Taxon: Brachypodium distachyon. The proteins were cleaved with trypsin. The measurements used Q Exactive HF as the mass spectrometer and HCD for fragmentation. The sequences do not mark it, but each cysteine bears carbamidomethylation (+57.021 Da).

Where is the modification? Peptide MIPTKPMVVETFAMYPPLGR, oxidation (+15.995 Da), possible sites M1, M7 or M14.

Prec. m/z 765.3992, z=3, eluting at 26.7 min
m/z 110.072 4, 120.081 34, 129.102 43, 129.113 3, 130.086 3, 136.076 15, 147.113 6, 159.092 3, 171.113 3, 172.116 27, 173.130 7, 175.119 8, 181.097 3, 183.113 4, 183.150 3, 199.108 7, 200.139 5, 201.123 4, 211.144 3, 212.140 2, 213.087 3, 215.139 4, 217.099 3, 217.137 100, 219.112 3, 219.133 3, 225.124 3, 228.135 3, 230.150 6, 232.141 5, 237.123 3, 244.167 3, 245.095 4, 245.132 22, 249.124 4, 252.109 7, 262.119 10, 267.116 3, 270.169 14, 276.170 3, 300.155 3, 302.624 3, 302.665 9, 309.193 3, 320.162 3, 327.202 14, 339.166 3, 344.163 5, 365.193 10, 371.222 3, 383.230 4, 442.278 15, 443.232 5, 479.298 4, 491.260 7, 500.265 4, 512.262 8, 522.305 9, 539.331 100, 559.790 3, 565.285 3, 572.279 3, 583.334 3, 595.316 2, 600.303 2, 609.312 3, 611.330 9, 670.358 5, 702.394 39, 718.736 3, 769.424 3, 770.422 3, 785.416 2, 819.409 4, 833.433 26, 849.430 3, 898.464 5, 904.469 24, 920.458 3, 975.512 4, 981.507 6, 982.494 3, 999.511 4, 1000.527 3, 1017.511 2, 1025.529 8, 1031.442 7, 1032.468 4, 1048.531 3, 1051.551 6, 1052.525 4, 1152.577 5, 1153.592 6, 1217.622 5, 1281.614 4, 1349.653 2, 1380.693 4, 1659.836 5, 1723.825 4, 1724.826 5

The fragment evidence, b2 at 245.132, b4 at 443.232 and y18^2 at 1025.529, agrees with M7 but not with M1. ion(s): y7 at 833.433, y8 at 904.469 and y12 at 1380.693 | fits: M7 | does not fit: M14. Site assignment: M7 (MIPTKPM[Oxidation]VVETFAMYPPLGR).

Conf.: secure
Interpreted peaks:
ion	m/z
immonium F	120.081
immonium R	129.113
immonium Y	136.076
internal-LG	171.113
y1	175.119
internal-PT-18	181.097
internal-IP-28	183.150
internal-PT	199.108
internal-IP	211.144
internal-TK-18	212.140
internal-PM[Oxidation]-28	217.099
a2	217.137
internal-FA	219.112
internal-TK	230.150
y2	232.141
internal-PM[Oxidation]	245.095
b2	245.132
internal-TF	249.124
y5^2	270.169
internal-PTK-18	309.193
internal-TFA	320.162
internal-PTK	327.202
internal-PM[Oxidation]V	344.163
y4	442.278
b4	443.232
y5-17	522.305
y5	539.331
internal-PM[Oxidation]VVE	572.279
internal-PTKPM[Oxidation]V	670.358
y6	702.394
y7	833.433
y8	904.469
y18^2	1025.529
y12	1380.693